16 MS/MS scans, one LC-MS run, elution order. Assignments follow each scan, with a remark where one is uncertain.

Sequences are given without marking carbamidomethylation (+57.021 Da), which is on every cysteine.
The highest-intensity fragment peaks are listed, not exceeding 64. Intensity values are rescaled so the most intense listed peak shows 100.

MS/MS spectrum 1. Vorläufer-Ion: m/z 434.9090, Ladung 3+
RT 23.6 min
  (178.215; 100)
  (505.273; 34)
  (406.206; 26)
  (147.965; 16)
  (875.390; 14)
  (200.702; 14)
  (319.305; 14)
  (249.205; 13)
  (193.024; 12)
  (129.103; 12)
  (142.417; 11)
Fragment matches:
ion	m/z
y4	406.21
y5	505.27
Call: KK[GG]QEGIVGSSR 50% or K[GG]KQEGIVGSSR 10%
Observed mass: 1301.705 Da

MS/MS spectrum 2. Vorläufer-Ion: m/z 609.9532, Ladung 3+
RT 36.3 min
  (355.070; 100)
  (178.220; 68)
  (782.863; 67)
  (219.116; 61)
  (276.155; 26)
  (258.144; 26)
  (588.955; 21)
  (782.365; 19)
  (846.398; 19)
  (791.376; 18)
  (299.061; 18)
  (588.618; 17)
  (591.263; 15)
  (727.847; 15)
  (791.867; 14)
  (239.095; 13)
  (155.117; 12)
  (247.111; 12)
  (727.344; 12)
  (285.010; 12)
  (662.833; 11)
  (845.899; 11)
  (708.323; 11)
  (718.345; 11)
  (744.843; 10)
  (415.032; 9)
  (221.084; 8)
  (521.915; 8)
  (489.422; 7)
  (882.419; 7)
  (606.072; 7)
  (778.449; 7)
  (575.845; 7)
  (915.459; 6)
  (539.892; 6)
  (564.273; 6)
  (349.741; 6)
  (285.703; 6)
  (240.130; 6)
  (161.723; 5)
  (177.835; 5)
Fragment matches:
ion	m/z
a2	219.12
b2	247.11
y2-H2O	258.14
y2	276.16
p-CH4SO^3	588.62
p-CH4SO^3 isotope	588.96
y5	591.26
y10^2	662.83
y11-H2O^2	718.35
y11^2	727.34
y11^2 isotope	727.85
y12-H2O^2	782.37
y12-NH3^2	782.86
y12^2	791.38
y7	882.42
Call: M[Oxidation]VQEAEK[GG]YKAEDEK 80% or M[Oxidation]VQEAEKYK[GG]AEDEK 5%
From protein: Heat shock cognate 71 kDa protein (HSPA8, P11142); Location: 518-531; Protein's organism: Homo sapiens; Observed mass: 1826.838 Da

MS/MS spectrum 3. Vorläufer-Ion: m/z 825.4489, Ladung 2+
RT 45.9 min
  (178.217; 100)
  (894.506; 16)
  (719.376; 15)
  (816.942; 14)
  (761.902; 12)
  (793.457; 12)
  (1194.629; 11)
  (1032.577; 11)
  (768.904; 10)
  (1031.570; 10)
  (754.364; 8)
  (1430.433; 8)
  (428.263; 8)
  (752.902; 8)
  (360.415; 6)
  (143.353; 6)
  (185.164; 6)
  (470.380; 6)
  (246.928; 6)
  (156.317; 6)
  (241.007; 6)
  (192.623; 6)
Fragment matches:
ion	m/z
a2	185.16
y11^2	719.38
y12^2	768.90
y6	793.46
p-NH3^2	816.94
y7	894.51
y8	1031.57
y8 isotope	1032.58
y9	1194.63
Call: IVGWYHTGPK[GG]LHK 90% or IVGWYHTGPKLHK[GG] 5%
From protein: 26S proteasome non-ATPase regulatory subunit 7 (PSMD7, P51665); Location: 91-103; Protein's organism: Homo sapiens; Observed mass: 1648.883 Da

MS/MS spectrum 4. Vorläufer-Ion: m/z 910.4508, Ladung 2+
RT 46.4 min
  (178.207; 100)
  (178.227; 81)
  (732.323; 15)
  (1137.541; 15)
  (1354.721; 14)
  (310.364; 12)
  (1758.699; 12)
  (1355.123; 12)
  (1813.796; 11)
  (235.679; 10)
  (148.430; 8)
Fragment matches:
ion	m/z
y6	732.32
y8	1137.54
Call: LQEAQLYK[GG]EEGNQR 60%
Observed mass: 1818.887 Da

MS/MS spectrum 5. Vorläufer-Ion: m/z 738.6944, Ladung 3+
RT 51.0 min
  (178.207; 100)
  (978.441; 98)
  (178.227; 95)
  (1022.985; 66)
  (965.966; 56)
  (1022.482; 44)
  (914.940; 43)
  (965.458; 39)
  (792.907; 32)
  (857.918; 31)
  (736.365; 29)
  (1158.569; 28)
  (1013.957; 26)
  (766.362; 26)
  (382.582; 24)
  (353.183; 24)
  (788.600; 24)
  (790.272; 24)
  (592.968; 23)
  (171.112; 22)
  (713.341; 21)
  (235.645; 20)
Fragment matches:
ion	m/z
b2	171.11
y11^2	736.37
y12^2	792.91
y14^2	914.94
y15^2	965.46
y15^2 isotope	965.97
y16-NH3^2	1013.96
y16^2	1022.48
y16^2 isotope	1022.99
Call: GLNTDELGQK[GG]EEAKNYYK 40% or GLNTDELGQKEEAK[GG]NYYK 30% or GLNTDELGQKEEAKNYYK[GG] 20%
From protein: Spartin (SPART, Q8N0X7); Location: 30-47; Protein's organism: Homo sapiens; Observed mass: 2213.061 Da

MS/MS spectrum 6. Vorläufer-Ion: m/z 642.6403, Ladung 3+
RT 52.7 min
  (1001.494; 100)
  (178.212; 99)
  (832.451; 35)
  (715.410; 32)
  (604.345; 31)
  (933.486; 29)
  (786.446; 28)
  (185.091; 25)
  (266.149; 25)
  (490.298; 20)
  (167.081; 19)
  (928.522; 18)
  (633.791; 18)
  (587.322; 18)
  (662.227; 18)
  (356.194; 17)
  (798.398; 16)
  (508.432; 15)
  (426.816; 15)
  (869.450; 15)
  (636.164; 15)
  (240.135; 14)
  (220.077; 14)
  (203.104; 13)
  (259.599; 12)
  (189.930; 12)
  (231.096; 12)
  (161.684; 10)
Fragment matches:
ion	m/z
a2	203.10
b2	231.10
y4	490.30
y5-NH3	587.32
y5	604.35
y7	832.45
y8	933.49
Call: TEK[GG]QMTCTDINTLTR 90%
From protein: Outer dense fiber protein 2 (ODF2, Q5BJF6); Location: 237-251; Protein's organism: Homo sapiens; Observed mass: 1924.899 Da

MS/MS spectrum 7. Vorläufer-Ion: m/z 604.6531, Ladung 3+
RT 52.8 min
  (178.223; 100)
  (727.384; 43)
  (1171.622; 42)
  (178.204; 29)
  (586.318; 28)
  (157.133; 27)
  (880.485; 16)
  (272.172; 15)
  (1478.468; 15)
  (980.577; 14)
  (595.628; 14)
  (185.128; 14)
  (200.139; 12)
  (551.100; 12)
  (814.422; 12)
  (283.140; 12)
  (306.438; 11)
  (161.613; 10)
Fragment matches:
ion	m/z
a2	157.13
b2	185.13
y2	272.17
internal-PGQ	283.14
y9^2	586.32
y12^2	727.38
y14^2	814.42
y9	1171.62
Call: ALSSPGQPSK[GG]CVTIPR 90%
From protein: Mothers against decapentaplegic homolog 5 (SMAD5, Q99717); Location: 55-70; Protein's organism: Homo sapiens; Observed mass: 1810.937 Da

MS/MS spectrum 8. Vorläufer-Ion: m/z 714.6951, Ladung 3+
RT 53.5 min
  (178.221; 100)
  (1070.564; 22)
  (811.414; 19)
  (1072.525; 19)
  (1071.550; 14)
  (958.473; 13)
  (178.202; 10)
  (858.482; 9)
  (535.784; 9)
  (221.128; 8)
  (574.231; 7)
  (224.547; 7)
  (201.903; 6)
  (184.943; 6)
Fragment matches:
ion	m/z
y9^2	535.78
b8	811.41
y7	858.48
b9	958.47
y9	1070.56
p^2	1071.55
b10	1072.53
Call: GTVRPANDFNPDADAK[GG]ALR 60%
Observed mass: 2141.063 Da

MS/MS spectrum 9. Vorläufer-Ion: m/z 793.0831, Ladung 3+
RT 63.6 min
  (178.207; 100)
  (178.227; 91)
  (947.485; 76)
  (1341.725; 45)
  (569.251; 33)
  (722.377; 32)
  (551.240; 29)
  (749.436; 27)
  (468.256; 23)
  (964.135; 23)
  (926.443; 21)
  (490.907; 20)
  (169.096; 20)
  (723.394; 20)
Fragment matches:
ion	m/z
internal-PQK[GG]	468.26
b5-H2O	551.24
b5	569.25
y6	722.38
y8	947.49
y12	1341.73
Call: HMNSVPQK[GG]PALIPQPTFTEK 60%
Observed mass: 2376.227 Da

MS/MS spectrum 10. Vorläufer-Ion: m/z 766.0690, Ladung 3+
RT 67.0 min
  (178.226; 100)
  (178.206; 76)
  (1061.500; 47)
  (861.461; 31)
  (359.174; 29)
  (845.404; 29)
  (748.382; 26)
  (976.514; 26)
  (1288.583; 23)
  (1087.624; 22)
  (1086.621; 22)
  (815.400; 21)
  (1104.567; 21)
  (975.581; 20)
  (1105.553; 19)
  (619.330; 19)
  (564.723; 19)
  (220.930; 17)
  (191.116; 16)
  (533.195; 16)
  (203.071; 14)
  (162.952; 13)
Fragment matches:
ion	m/z
y4	619.33
y5	748.38
y6	861.46
b9	976.51
b10	1104.57
Call: ILEAHQNVAQMSLIEAK[GG]MR 90%
From protein: Fermitin family homolog 2 (FERMT2, Q96AC1); Location: 539-557; Protein's organism: Homo sapiens; Observed mass: 2295.185 Da

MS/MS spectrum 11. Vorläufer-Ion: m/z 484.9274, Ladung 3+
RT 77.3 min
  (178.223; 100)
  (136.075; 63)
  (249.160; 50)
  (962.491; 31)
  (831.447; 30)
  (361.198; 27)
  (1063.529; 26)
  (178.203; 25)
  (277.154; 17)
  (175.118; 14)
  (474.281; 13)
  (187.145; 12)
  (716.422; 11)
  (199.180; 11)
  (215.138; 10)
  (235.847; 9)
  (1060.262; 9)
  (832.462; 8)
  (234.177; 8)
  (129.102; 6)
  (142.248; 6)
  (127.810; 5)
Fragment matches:
ion	m/z
imm. Y	136.08
y1	175.12
internal-LT-CO	187.15
internal-LT	215.14
a2	249.16
b2	277.15
y2	361.20
y3	474.28
y4	716.42
y5	831.45
y6	962.49
y7	1063.53
Call: YLLTMDK[GG]LWR 99%
From protein: SUMO-activating enzyme subunit 2 (UBA2, Q9UBT2); Location: 265-274; Protein's organism: Homo sapiens; Observed mass: 1451.760 Da

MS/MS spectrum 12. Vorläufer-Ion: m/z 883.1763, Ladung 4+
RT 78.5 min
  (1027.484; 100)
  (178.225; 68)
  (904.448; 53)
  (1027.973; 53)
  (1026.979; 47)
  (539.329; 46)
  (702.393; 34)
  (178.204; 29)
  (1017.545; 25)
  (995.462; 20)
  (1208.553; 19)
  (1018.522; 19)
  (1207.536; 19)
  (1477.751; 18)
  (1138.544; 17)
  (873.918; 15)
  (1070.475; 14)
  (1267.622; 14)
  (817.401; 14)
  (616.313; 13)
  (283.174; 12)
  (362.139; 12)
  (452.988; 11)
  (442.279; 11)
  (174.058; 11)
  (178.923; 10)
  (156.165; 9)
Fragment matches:
ion	m/z
internal-PGK	283.17
internal-VDM[Oxidation]	362.14
y4	442.28
y5	539.33
b11^2	616.31
y6	702.39
b8	904.45
b9	1017.55
y18^2	1026.98
y18^2 isotope	1027.48
y10	1138.54
y21^2	1207.54
b13	1477.75
Call: FLK[GG]SGDAAIVDM[Oxidation]VPGKPM[Oxidation]CVESFSDYPPLGR 90%
Observed mass: 3528.676 Da

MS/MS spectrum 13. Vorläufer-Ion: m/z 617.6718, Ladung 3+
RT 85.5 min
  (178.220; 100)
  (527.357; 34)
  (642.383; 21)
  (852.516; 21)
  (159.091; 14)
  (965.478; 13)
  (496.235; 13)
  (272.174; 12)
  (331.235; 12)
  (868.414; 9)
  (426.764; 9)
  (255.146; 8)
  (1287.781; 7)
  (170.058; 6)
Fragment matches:
ion	m/z
imm. W	159.09
a2	272.17
y3	331.24
y8^2	426.76
y5	527.36
y6	642.38
y8	852.52
b6-NH3	868.41
Call: WLDLK[GG]DNPLDPVLAK 90%
From protein: Leucine-rich repeat-containing protein 59 (LRRC59, Q96AG4); Location: 112-126; Protein's organism: Homo sapiens; Observed mass: 1849.994 Da

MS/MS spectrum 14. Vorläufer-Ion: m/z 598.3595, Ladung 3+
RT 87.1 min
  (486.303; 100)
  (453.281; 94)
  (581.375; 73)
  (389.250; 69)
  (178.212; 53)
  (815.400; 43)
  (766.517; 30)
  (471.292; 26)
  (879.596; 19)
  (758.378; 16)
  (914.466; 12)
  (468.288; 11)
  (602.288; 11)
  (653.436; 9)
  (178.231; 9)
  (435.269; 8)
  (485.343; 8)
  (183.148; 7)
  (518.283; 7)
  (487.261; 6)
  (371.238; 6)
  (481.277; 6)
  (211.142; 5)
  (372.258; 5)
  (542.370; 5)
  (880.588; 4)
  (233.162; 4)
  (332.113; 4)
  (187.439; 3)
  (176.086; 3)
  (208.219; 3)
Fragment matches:
ion	m/z
y4	487.26
y5	602.29
b5	653.44
y7	758.38
b6	766.52
y8	815.40
b7	879.60
y9	914.47
Call: K[GG]ALLLLLVGGVDQSPR 90%
From protein: DNA replication licensing factor MCM7 (MCM7, P33993); Location: 352-367; Protein's organism: Homo sapiens; Observed mass: 1792.057 Da

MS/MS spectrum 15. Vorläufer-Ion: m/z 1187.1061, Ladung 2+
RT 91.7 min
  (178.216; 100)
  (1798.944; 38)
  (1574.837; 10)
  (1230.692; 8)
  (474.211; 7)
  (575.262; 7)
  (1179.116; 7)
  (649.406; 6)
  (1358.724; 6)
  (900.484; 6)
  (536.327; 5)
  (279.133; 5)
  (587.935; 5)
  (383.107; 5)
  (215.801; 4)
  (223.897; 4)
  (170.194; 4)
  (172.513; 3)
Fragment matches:
ion	m/z
b3	474.21
y4	536.33
b4	575.26
y5	649.41
y10	1230.69
y11	1358.72
y15	1798.94
Call: ACK[GG]TPQSQQSAYFLLTLFR 90%
From protein: E3 ubiquitin-protein ligase RNF213 (RNF213, Q63HN8); Location: 4359-4377; Protein's organism: Homo sapiens; Observed mass: 2372.198 Da

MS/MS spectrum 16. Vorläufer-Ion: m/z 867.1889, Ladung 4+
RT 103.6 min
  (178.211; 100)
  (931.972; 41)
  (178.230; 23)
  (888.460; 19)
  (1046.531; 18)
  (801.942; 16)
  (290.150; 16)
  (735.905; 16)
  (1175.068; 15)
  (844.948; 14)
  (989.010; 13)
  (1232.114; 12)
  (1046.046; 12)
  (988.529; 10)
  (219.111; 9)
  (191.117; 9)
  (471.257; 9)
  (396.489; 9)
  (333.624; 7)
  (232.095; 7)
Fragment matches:
ion	m/z
a2	191.12
b2	219.11
b3	290.15
internal-IDK[GG]	471.26
y14^2	735.91
y16^2	844.95
y17^2	888.46
y18^2	931.97
y19^2	988.53
y20^2	1046.05
y22^2	1175.07
Call: AFAMIIDK[GG]LEEDISSSMTNSTAASRPPVTLR 90%
From protein: Poly(rC)-binding protein 2 (PCBP2, Q15366); Location: 71-101; Protein's organism: Homo sapiens; Observed mass: 3464.726 Da

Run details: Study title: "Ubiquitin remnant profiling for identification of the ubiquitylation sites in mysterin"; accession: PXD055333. Sample source (organism): Homo sapiens. Sample conditions: strain: HEK293T; material: cells; genotype: mysterin RZ finger mutant (H4509A) overexpression; extract: K-ε-GG ubiquitin remnant peptide enrichment. Peptides were generated by digestion with trypsin. Instrument and fragmentation method: Orbitrap Fusion Lumos, HCD.